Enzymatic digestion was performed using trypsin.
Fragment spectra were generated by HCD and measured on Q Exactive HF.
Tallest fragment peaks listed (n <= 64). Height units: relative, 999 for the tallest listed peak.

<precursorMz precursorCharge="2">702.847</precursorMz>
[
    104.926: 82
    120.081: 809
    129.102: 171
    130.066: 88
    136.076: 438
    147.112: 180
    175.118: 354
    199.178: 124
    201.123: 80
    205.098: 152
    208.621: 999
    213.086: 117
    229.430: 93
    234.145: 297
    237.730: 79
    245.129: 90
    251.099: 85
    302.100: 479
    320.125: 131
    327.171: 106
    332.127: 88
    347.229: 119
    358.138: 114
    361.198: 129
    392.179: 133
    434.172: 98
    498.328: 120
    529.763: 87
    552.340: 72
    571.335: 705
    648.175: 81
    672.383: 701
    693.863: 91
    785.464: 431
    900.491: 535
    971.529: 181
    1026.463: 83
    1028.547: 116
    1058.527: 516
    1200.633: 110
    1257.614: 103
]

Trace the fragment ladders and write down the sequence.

Precursor m/z = 702.847, charge = 2+, neutral mass = 1403.679 Da.

y fragments, read from the C-terminus, starting with one water and one proton (19.018):
y1 175.118: +156.100 = R
y2 361.198: +186.080 = W
y4 571.335: +210.137 = a gap that fits L/I + P (order open)
y5 672.383: +101.048 = T
y6 785.464: +113.081 = L/I
y7 900.491: +115.027 = D
y8 971.529: +71.038 = A
y9 1028.547: +57.018 = G
y ion 1257.614: +229.067 = a gap that fits D + N (order open)
End of the y ladder to MH+: 147.07 = F

b ladder as read from the N-terminus, with a proton (1.007) as the base:
b2 205.098: +204.091 = a gap that fits F + G (order open)
b3 320.125: +115.027 = D
b ion 434.172: +114.047 = perhaps N, or G + G

Given the precursor mass, the b ion at 205.098 and the y ion at 1257.614 break bonds that are 57.02 apart: G
Given the precursor mass, the b ion at 320.125 and the y ion at 1028.547 break bonds that are 57.02 apart: G

The steps fix FGDGGADLT(210.137 Da)WR, where a mass stands for residues that they leave open. Mass does not tell L from I, so L stands for either.

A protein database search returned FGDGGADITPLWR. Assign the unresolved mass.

PL accounts for the 210.137 gap (calc. 210.137).
Calculated mass 1403.683 Da; observed 1403.679 Da.

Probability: 0.99
Annotated peaks: 120.081 immonium F; 175.118 y1; 205.098 b2; 320.125 b3; 361.198 y2; 434.172 b5; 571.335 y4; 672.383 y5; 785.464 y6; 900.491 y7; 971.529 y8; 1028.547 y9; 1257.614 y12